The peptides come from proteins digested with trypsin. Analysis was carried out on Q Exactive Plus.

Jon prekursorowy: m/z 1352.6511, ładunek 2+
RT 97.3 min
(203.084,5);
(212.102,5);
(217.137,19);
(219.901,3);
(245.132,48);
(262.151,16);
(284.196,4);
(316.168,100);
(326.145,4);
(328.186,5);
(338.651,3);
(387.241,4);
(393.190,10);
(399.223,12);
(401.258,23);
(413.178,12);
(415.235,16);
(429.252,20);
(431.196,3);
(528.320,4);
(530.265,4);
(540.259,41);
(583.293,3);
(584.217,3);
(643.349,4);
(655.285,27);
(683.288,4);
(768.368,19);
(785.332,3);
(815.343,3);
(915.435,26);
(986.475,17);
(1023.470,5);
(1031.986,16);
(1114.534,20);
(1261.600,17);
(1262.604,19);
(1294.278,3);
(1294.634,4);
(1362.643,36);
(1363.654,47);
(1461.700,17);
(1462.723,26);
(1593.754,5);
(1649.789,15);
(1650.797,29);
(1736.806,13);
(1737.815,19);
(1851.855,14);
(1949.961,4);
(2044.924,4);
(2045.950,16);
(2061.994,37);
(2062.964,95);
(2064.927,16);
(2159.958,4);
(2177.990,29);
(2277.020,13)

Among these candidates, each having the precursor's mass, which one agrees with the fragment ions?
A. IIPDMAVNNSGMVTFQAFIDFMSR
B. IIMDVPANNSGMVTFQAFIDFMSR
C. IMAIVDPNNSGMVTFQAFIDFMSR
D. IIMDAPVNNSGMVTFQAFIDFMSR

C.

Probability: 99%
Fragment ions: 203.084 (internal MA) | 212.102 (internal PN) | 217.137 (a2) | 245.132 (b2) | 262.151 (y2) | 284.196 (internal AIV) | 316.168 (b3) | 326.145 (internal PNN) | 328.186 (internal IVD) | 393.190 (y3) | 399.223 (internal AIVD) | 401.258 (a4) | 413.178 (internal PNNS) | 415.235 (internal MAIV) | 429.252 (b4) | 528.320 (b5) | 540.259 (y4) | 643.349 (b6) | 655.285 (y5) | 768.368 (y6) | 915.435 (y7) | 986.475 (y8) | 1114.534 (y9) | 1261.600 (y10) | 1262.604 (y10 13C) | 1362.643 (y11) | 1363.654 (y11 13C) | 1649.789 (y14) | 1736.806 (y15) | 1737.815 (y15 13C) | 2044.924 (y18-NH3) | 2159.958 (y19-NH3)